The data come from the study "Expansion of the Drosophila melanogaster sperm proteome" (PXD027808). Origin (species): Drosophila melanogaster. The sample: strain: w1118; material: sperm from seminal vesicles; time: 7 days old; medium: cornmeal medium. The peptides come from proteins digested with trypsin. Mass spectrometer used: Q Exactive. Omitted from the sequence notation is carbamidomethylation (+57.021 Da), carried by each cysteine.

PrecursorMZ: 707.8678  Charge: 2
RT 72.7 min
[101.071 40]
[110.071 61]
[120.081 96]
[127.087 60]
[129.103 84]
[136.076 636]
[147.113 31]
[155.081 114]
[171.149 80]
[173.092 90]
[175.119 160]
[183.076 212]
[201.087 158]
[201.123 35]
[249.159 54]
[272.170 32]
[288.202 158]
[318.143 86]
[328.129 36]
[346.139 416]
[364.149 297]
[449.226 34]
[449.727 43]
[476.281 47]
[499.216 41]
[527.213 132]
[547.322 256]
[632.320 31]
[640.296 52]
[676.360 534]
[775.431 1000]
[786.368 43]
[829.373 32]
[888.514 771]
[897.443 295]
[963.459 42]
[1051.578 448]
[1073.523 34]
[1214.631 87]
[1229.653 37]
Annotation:
ion	m/z
y1 +R	175.119
y4 +SLT	476.281
y5 +A	547.322
y6 +E	676.360
y7 +V	775.431
y8 +I	888.514
y9 +Y	1051.578
y10 +Y	1214.631
b2 +[+42.0106]-AS	201.087
b3 +Y	364.149
b4 +Y	527.213
b5 +I	640.296
b2-H2O	183.076
b3-H2O	346.139
a2	173.092
a4	499.216
internal-SL	201.123
imm. Y	136.076
Match: [+42.0106]-ASYYIVEASLTR (0.85)
Modifications: acetylation on the N-terminus; Elemental formula: C64H99N15O21; Calculated mass: 1413.7140 Da; Bonds covered: 8 of 11; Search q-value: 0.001; Protein match: GH13165p (Rsph4a, Q9W1D3); Residues: 259-270; Protein's organism: Drosophila melanogaster; Observed mass: 1413.721 Da